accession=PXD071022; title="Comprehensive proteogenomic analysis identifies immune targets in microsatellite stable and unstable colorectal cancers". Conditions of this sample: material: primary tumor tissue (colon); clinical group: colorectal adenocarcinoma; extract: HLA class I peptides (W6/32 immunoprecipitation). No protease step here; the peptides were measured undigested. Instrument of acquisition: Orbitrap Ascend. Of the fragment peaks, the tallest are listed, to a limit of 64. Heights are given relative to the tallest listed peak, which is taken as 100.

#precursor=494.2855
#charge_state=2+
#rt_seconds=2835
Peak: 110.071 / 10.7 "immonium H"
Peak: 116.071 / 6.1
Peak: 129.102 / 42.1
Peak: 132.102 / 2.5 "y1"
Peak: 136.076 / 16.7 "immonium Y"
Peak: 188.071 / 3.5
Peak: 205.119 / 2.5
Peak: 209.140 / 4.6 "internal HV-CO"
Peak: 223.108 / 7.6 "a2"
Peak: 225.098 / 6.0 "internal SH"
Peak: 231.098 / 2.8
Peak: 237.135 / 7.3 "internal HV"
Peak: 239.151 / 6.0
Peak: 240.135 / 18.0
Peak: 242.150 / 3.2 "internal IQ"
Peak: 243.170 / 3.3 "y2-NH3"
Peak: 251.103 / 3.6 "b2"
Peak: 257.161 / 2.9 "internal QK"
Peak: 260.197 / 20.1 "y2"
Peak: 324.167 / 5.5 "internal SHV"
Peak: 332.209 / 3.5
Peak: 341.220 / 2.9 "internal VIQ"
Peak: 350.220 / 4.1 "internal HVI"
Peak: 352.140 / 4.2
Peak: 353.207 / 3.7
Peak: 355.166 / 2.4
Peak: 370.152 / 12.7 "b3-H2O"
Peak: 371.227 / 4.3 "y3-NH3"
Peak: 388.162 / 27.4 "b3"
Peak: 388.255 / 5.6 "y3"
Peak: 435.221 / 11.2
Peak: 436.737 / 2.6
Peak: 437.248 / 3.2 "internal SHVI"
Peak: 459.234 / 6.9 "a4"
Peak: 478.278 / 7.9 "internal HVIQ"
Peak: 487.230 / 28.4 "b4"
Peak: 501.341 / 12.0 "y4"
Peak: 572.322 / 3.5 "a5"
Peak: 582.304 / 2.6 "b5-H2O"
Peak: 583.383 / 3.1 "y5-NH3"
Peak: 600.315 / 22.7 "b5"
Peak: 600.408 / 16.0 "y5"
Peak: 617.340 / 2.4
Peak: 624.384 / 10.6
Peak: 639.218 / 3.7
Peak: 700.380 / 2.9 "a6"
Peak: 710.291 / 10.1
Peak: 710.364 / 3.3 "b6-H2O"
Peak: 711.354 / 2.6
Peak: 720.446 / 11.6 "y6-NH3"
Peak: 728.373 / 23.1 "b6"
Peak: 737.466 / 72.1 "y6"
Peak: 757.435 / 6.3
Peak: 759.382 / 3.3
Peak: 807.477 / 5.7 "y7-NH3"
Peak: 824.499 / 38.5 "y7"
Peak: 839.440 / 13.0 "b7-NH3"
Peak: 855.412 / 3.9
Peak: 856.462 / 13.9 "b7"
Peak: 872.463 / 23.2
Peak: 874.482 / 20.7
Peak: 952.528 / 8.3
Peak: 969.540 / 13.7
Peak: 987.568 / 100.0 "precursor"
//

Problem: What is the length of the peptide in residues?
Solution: 8 residues.

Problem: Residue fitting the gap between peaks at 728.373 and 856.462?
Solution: The step is 128.089; lysine (K) has residue mass 128.095 and matches it.

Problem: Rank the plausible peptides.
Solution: YSHVIQKL (99%)